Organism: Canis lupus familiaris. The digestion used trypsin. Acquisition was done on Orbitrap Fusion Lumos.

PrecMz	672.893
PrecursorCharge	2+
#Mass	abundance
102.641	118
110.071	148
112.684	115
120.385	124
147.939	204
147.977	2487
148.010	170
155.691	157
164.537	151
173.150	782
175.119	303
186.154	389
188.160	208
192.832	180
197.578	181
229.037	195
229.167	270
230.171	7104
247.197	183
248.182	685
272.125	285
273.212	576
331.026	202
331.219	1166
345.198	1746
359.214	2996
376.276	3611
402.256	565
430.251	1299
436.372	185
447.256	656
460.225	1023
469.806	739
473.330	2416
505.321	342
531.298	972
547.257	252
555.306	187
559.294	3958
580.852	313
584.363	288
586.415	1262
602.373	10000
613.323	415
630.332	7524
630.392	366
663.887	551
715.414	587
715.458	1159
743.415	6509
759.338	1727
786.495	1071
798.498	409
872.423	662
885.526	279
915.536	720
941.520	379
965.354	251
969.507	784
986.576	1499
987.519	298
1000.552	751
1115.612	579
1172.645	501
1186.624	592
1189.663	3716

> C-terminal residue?
Lysine, written K.

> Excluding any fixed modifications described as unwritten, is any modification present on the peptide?
Yes, this peptide carries a TMT 6/10/11-plex tag on the N-terminus and a TMT 6/10/11-plex tag on K8.

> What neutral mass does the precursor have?
M = (m/z − 1.00728) × 2 = 1343.771 Da.

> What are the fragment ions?
376.28	y1
505.32	y2
602.37	y3
715.46	y4
786.50	y5
915.54	y6
986.58	y7
359.21	b1
430.25	b2
559.29	b3
630.33	b4
743.42	b5
969.51	b7
584.36	y3-H2O
331.22	a1
402.26	a2
531.30	a3
941.52	a7
663.89	prec-H2O²⁺
272.13	int(AEA)
230.17	tag ion

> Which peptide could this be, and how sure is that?
[+229.1629]-EAEALPEK[+229.1629] [very high, 99%]

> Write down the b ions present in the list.
b1, b2, b3, b4, b5 and b7.

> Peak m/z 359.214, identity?
The ion b1 gives the peak at m/z 359.214; it corresponds to the first residue (E), charge 1+.